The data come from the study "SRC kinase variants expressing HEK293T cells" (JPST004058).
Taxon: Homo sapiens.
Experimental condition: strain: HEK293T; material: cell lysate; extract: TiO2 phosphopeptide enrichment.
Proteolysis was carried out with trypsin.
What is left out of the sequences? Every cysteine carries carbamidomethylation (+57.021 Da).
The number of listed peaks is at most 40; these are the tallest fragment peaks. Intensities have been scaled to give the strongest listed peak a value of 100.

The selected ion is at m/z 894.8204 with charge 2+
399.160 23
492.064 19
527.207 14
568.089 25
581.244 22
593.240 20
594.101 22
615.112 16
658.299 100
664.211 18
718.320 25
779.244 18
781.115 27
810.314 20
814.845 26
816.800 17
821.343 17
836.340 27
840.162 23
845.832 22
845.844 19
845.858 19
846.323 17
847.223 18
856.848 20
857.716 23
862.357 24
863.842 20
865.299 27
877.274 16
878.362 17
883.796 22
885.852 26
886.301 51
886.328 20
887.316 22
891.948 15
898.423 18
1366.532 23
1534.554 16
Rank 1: S[+79.9663]RDHDYRDMDY[+79.9663]R
Conf.: fair
Close rivals: SRDHDY[+79.9663]RDMDY[+79.9663]R - speculative
These differ only in where the modification sits.
Protein's organism: Homo sapiens; Observed mass: 1787.626 Da
Peak labels (first sequence): 886.301 precursor-NH3++, 845.832 precursor-H3PO4++, 593.240 b5-H3PO4+, 664.211 y4+, 779.244 y5+